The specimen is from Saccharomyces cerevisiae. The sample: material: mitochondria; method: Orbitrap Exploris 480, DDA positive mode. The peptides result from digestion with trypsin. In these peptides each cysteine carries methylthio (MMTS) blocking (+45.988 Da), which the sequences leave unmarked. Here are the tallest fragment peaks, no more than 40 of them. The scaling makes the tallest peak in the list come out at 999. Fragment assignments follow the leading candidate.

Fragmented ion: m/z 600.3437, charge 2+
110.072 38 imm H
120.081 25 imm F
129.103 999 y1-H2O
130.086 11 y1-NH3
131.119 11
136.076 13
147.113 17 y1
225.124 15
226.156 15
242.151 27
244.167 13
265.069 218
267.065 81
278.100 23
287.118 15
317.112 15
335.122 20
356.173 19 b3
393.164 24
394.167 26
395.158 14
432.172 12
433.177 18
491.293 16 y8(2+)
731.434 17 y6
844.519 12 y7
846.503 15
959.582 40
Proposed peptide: FAHILTELQK
Match confidence: 0.90
Mods: none
Elemental formula: C56H90N14O15
Monoisotopic mass: 1198.6710 Da
Error: +1.5 ppm
Share of listed intensity explained: 65%
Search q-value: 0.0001
Protein: Protein SEY1 (SEY1, Q99287)
Location: 644-653
Taxon: Saccharomyces cerevisiae
Precursor neutral mass: 1198.673 Da
Residues whose order the peaks leave open: F1-A2, L5-Q9